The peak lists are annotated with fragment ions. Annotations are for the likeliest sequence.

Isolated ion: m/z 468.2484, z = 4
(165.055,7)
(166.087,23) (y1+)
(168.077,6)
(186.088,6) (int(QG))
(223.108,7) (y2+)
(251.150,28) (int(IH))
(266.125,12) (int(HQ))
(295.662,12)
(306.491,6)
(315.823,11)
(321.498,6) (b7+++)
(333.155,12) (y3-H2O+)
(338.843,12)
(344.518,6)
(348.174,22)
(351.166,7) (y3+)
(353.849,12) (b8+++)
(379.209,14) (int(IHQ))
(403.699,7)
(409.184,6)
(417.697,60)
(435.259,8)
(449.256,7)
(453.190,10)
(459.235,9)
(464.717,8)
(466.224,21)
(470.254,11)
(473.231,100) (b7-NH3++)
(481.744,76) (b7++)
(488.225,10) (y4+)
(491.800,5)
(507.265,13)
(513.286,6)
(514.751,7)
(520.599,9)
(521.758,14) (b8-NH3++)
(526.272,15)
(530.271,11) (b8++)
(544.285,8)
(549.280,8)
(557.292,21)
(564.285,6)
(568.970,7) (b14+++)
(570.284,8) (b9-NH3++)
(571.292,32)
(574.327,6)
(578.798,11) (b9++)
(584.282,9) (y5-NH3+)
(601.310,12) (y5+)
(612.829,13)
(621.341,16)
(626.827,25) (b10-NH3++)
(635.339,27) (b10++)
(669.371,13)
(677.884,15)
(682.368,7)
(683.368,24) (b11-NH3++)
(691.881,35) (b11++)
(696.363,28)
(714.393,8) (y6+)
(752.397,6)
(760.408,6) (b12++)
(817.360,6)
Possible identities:
1) KEDRRYNPPIIHQGF 99%
Modified residues: none
Chemical formula: C84H128N26O23
Calculated monoisotopic mass: 1868.9646 Da
Share of listed intensity explained: 52%
Backbone bonds with an ion: 8 of 14
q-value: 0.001
Source protein: C-C motif chemokine 6 (Ccl6, P27784)
Residues: 29-43
Taxon: Mus musculus
Neutral mass: 1868.964 Da
Residues the ladder does not order: K1-N7

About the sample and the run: There was no protease digestion in this experiment. Instrument for these spectra: Q Exactive.